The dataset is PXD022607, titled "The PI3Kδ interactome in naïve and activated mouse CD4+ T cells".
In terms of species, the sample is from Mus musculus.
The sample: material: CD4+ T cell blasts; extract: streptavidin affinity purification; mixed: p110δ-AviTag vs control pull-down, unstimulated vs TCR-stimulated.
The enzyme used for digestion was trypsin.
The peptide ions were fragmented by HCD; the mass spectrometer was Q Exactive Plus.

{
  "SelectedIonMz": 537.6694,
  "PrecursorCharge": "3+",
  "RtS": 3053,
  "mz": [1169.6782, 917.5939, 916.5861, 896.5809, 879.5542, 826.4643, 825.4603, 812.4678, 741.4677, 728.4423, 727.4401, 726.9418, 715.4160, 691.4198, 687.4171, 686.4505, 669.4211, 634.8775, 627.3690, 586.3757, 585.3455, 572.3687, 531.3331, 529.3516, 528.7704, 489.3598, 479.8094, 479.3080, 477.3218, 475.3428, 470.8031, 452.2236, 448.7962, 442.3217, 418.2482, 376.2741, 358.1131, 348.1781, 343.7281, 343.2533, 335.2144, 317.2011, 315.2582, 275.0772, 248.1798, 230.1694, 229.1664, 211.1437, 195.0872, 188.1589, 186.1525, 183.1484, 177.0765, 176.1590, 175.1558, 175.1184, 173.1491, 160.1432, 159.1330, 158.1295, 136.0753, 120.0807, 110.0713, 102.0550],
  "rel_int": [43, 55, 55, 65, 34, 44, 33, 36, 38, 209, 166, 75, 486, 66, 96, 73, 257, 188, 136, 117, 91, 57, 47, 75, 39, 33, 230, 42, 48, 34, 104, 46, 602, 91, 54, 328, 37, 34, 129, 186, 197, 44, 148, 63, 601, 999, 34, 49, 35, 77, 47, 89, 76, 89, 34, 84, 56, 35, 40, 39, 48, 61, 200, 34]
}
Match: (+229.16)-IVSGEPLPGRK(+229.16)
Chance of being right: 99%
Mods: a TMT 6/10/11-plex tag on the N-terminus and a TMT 6/10/11-plex tag on K11
Elemental formula: C67[13C]8H129N17[15N]2O19
Calculated monoisotopic mass: 1609.9921 Da
Matched intensity: 58%
Organism: Mus musculus
Neutral mass: 1609.986 Da
Residues the ladder does not order: P8-R10
What each peak is: immonium E = 102.0550; int PL-CO = 183.1484; int PL = 211.1437; cleaved tag = 230.1694; a1 = 315.2582; y4-NH3(2+) = 335.2144; b1 = 343.2533; y4(2+) = 343.7281; y1 = 376.2741; b2 = 442.3217; y6(2+) = 448.7962; b3 = 529.3516; y3-NH3 = 572.3687; y9(2+) = 585.3455; b4 = 586.3757; y10(2+) = 634.8775; y4-NH3 = 669.4211; y4 = 686.4505; a5 = 687.4171; b5 = 715.4160; b6 = 812.4678; y6-NH3 = 879.5542; y6 = 896.5809; y9 = 1169.6782